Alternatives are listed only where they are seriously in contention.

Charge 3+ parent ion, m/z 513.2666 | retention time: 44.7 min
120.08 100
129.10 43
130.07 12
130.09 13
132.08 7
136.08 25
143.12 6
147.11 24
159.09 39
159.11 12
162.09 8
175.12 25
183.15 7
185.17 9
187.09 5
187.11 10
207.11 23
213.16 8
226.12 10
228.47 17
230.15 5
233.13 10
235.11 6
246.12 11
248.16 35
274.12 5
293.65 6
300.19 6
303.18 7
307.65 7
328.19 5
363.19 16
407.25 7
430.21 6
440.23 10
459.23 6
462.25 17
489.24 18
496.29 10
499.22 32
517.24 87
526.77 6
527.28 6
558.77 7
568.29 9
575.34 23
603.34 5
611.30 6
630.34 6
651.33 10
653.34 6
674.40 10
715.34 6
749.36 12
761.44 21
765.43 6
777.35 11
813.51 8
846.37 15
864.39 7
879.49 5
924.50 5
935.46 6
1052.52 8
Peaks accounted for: 147.11 [y1], 248.16 [y2], 363.19 [y3], 462.25 [y4], 575.34 [y5], 674.40 [y6], 761.44 [y7], 924.50 [y8], 430.21 [b4], 517.24 [b5], 307.65 [b6++], 777.35 [b7], 864.39 [b8], 129.10 [y1-H2O], 130.09 [y1-NH3], 230.15 [y2-H2O], 499.22 [b5-H2O], 846.37 [b8-H2O], 489.24 [a5], 749.36 [a7], 300.19 [internal SVL], 328.19 [internal LVD], 136.08 [imm Y]
First choice: RESGSPYSVLVDTK
Certainty: 0.99
Next best: -
PTMs: none
Calculated mass: 1536.7784 Da
Precursor mass error: -0.3 ppm
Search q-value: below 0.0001
Source protein: Zinc finger protein 652 (ZNF652, Q9Y2D9)
Position in protein: 53-66
Species: Homo sapiens
Observed mass: 1536.778 Da
Order taken from the database: R1-G4

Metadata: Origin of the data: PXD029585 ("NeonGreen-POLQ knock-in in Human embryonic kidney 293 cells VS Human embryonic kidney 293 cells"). organism=Homo sapiens. Nuclear extracts (5 mg) immunoprecipitated with mNeonGreen-Trap magnetic agarose beads, on-bead trypsin/LysC digestion, C18 StageTip desalting; label-free nanoLC-MS/MS on Orbitrap Exploris 480. Sample conditions: strain: HEK-293T; material: nuclear extract; extract: mNeonGreen-Trap immunoprecipitation. Cleaved with trypsin. Run on Orbitrap Exploris 480, fragmented with HCD.